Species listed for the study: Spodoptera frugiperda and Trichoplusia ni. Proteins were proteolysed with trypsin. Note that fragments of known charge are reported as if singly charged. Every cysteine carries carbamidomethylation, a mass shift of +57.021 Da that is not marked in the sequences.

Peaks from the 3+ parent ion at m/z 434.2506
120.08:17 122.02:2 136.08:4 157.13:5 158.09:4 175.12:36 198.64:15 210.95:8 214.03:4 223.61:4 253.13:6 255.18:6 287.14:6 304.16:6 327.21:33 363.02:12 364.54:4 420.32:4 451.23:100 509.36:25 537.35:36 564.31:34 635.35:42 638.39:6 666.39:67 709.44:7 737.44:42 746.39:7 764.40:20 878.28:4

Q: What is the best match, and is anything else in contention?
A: VRAPLEALFER
How sure: almost certain
Not ruled out: none found

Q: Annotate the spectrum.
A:
y1 175.12
y2 304.16
y3 451.23
y4 564.31
y5 635.35
y6 764.40
b3 327.21
b5 537.35
b6 666.39
b7 737.44
y1-NH3 158.09
y2-NH3 287.14
y6-H2O 746.39
b2-NH3^2 120.08
a5 509.36
a7 709.44